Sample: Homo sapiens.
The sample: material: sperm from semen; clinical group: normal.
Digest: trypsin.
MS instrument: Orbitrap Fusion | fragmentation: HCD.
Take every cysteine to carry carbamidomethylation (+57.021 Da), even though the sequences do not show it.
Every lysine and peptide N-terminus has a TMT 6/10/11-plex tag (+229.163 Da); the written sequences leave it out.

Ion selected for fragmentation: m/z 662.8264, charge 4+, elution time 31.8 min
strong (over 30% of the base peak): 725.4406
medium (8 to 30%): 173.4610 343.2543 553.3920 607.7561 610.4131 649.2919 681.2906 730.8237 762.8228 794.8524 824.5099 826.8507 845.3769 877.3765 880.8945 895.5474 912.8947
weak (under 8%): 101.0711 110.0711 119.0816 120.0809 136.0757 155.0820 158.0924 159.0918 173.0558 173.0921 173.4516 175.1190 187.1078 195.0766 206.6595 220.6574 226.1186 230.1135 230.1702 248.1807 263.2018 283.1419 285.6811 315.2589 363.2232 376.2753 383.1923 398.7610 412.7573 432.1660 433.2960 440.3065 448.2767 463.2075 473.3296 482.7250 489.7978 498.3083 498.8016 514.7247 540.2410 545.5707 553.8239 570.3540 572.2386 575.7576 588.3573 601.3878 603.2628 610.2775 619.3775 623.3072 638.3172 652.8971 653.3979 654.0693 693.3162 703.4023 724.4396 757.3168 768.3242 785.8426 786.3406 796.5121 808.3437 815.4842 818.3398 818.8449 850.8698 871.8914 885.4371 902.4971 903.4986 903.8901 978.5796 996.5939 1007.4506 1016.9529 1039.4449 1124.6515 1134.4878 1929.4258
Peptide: LPIGDVATQYFADRDM(+15.99)FCAGR (high)
Modified residues: oxidation on M16
Molecular formula: C113[13C]4H179N30[15N]O35S2
Share of listed intensity explained: 77%
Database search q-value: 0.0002
Protein: T-complex protein 1 subunit eta (CCT7, Q99832)
Protein's organism: Homo sapiens
Precursor neutral mass: 2647.276 Da
Peaks accounted for:
b5: 725.4406
y12-CH4SO²⁺: 730.8237
y12²⁺: 762.8228
b1: 343.2543
y14-CH4SO²⁺: 845.3769
b6: 824.5099
y11²⁺: 681.2906
y11-CH4SO²⁺: 649.2919
b7: 895.5474
y14²⁺: 877.3765
y13-CH4SO²⁺: 794.8524
y15-CH4SO²⁺: 880.8945
b3: 553.3920
y15²⁺: 912.8947
y13²⁺: 826.8507
y10²⁺: 607.7561
b4: 610.4131
immonium Y: 136.0757
immonium F: 120.0809
intact tag: 230.1702
y13-NH3²⁺ M+1: 818.8449
internal TQ: 230.1135
y10-CH4SO²⁺: 575.7576
y8-CH4SO²⁺: 482.7250
y15-H2O²⁺: 903.8901
y13-NH3²⁺: 818.3398
y8²⁺: 514.7247
y1: 175.1190
y6-CH4SO: 693.3162
a1: 315.2589
internal PIGD: 383.1923
b8: 996.5939
y9²⁺: 572.2386
immonium Q: 101.0711
b2: 440.3065
internal AT: 173.0921
internal AT-H2O: 155.0820
b9: 1124.6515
y4: 463.2075
b8-H2O: 978.5796
a6: 796.5121
y6: 757.3168
y5: 610.2775
y9-CH4SO²⁺: 540.2410
y7-CH4SO: 808.3437
internal GD: 173.0558
y18-H2O²⁺: 1039.4449
y1-NH3: 158.0924